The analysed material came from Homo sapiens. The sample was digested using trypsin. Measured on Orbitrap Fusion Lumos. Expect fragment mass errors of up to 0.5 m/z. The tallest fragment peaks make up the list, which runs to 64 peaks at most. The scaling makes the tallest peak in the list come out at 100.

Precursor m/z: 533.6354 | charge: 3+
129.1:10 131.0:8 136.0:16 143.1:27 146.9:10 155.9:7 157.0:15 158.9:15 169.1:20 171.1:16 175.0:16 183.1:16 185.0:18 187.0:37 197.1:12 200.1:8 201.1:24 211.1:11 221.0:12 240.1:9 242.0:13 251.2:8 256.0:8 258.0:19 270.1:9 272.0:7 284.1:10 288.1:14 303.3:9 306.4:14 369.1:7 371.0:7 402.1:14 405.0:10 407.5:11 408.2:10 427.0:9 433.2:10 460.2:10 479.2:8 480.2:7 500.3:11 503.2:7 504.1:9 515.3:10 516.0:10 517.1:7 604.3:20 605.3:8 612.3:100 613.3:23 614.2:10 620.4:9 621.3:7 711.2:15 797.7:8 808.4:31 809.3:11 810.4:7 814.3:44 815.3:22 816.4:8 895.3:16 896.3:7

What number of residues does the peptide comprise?
Length: 13 residues.

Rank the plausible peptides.
EVLQEWPLTTVKR [confident, 99%]

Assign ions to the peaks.
y1-H2O (157.0) | immonium W (158.9) | y1 (175.0) | a2 (201.1) | y2 (303.3) | y3 (402.1) | y7^2 (407.5) | y4 (503.2) | y5 (604.3) | y5 iso1 (605.3) | y7 (814.3) | y7 iso1 (815.3)